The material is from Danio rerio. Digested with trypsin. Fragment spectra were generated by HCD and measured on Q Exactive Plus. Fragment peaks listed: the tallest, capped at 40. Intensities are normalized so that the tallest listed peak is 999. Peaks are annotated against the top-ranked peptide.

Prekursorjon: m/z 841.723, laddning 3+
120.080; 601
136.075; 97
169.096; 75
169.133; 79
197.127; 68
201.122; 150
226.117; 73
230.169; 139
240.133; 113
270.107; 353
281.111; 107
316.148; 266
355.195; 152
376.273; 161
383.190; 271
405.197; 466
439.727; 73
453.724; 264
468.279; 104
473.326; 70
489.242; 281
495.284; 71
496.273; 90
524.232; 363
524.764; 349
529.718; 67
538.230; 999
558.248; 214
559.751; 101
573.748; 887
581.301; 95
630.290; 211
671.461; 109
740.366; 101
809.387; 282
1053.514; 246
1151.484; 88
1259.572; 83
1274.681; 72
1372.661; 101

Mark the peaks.
1151.484: y12, 495.284: b2, 740.366: b4, 538.230: b7 2+, 573.748: b8 2+, 1259.572: b9, 630.290: b9 2+, 1372.661: b10, 201.122: y2-H3PO4, 316.148: y3-H3PO4, 558.248: y7-H3PO4, 1053.514: y12-H3PO4, 809.387: b5-H3PO4, 405.197: b5-H3PO4 2+, 453.724: b6-H3PO4 2+, 489.242: b7-H3PO4 2+, 529.718: b7-NH3 2+, 524.764: b8-H3PO4 2+, 581.301: b9-H3PO4 2+, 1274.681: b10-H3PO4, 169.096: int(PA), 240.133: int(PAA), 270.107: int(PGD), 383.190: int(LPGD), 496.273: int(PGDLL), 230.169: whole tag

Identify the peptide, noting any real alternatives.
[TMT6plex]-HQMNS[Phospho]PAALLPGDLLGGGADS[Phospho]I
Confidence: confident

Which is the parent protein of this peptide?
Trinucleotide repeat-containing gene 6B protein (tnrc6ba, A0AB32U183), residues 1963 to 1984.

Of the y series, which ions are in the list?
y12.

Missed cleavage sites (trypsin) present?
Missed sites: 0.

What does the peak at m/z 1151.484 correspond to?
It is y12 at m/z 1151.484: the last 12 residues (PGDLLGGGADSI), charge 1+.